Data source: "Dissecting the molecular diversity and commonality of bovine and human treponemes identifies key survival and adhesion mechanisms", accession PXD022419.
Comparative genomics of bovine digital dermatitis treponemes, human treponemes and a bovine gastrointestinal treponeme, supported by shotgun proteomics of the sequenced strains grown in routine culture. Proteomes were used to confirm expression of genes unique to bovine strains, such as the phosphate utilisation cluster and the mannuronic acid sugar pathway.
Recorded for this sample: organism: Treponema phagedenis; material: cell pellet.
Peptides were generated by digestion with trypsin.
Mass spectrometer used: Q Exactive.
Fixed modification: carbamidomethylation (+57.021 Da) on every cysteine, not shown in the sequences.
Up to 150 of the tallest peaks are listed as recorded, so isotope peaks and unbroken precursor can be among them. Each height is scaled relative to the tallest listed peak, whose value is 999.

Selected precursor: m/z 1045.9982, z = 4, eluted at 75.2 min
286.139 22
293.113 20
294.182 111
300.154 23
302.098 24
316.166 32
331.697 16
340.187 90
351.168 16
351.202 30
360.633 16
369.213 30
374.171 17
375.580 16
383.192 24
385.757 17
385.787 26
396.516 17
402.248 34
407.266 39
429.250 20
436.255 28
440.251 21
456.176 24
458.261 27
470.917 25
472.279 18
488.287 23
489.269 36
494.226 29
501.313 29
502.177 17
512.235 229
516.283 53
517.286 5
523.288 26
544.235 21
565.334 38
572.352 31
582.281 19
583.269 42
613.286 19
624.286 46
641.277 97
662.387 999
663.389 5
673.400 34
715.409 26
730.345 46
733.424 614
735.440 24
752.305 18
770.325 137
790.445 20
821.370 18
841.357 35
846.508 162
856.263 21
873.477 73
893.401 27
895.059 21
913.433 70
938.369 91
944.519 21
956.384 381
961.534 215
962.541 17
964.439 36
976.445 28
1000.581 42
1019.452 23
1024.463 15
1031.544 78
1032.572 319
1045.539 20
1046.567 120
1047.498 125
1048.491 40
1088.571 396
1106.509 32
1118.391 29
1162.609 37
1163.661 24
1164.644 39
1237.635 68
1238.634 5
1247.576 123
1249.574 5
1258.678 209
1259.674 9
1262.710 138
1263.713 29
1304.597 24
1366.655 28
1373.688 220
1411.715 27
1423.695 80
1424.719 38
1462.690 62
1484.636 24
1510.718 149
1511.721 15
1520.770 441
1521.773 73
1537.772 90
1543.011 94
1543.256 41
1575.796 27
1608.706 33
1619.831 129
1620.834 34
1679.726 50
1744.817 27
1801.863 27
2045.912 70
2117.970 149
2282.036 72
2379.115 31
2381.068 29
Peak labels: 662.387 (y6) | 733.424 (b7) | 1032.572 (y10) | 512.235 (int. PELGD) | 961.534 (y9) | 846.508 (y8) | 2117.970 (b19) | 1262.710 (b12) | 294.182 (y2) | 641.277 (int. PELGDE) | 340.187 (int. EPI) | 1537.772 (b14) | 913.433 (b17 2+) | 516.283 (int. PGTLF) | 1000.581 (b10) | 407.266 (y3) | 565.334 (y5) | 369.213 (int. PGTL) | 1263.713 (b12 M+1) | 1575.796 (y15) | 715.409 (b7-H2O) | 523.288 (b5) | 456.176 (int. YEY) | 302.098 (int. GDE) | 300.154 (int. ELG) | 286.139 (int. LGD) | 790.445 (b8) | 293.113 (int. YE) | 962.541 (y9 M+1) | 331.697 (y6 2+) | 663.389 (y6 M+1) | 517.286 (int. PGTLF M+1)
Sequences that fit:
1) APKPEPIGPIYVCN[Deamidated]GCAYEYVPELGDEEADIAPGTLFK [0.98]
PTMs: deamidation on N14
Formula: C189H282N42O61S2
Theoretical neutral mass: 4179.9697 Da
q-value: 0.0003